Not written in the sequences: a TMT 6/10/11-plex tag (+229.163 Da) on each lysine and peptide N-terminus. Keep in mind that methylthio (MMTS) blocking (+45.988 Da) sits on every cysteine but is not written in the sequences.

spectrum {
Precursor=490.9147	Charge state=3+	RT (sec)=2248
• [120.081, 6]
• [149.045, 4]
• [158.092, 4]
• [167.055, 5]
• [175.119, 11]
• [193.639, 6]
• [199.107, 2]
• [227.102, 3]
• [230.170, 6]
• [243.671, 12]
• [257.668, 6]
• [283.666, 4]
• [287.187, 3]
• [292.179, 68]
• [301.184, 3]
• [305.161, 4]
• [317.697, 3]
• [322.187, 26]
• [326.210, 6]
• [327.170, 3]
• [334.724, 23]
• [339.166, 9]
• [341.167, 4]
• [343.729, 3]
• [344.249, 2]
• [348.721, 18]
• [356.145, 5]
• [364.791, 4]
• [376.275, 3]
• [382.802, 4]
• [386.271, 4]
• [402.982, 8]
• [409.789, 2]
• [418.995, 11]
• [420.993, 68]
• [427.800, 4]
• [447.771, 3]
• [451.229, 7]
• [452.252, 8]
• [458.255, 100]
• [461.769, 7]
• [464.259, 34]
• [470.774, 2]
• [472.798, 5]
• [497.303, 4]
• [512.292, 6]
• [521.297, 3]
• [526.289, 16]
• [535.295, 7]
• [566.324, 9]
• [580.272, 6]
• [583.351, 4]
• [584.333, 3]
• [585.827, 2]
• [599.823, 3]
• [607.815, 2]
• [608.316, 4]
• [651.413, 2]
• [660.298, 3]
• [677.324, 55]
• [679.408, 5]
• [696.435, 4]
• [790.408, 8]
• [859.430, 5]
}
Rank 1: RQS[Phospho]IPEEFR
ID confidence: 99%
Theoretical neutral mass: 1469.7231 Da
Mass error: -0.6 ppm
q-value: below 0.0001
Taxon: Mus musculus
Measured neutral mass: 1469.722 Da
Matched peaks: {"y1 +R": 175.119, "y2 +F": 322.187, "y3 +E": 451.229, "y4 +E": 580.272, "y5 +P": 677.324, "y5++": 339.166, "y6 +I": 790.408, "b1 +R": 386.271, "b1++": 193.639, "b2++ +Q": 257.668, "b3++ +S[Phospho]": 341.167, "y1-NH3": 158.092, "y2-NH3": 305.161, "y5-NH3": 660.298, "y7-H3PO4": 859.430, "b2-NH3": 497.303, "b3-H3PO4": 583.351, "b3-H3PO4++": 292.179, "b4-H3PO4": 696.435, "b4-H3PO4++": 348.721, "b6-H3PO4++": 461.769, "b7-H3PO4++": 526.289, "b8-H3PO4++": 599.823, "precursor-H3PO4+++": 458.255, "int PE-CO": 199.107, "int PE": 227.102, "int PEE": 356.145, "F immonium": 120.081, "whole tag": 230.170}

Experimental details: The specimen is from Mus musculus. Sample details: strain: C57BL/6J; material: quadriceps muscle; extract: TiO2 phosphopeptide enrichment (acetyl-lysine flow-through); sex: female; mixed groups: young, aged, aged + Corylin, pooled reference. Digestion was done with trypsin. The spectra were recorded on Orbitrap Fusion Lumos.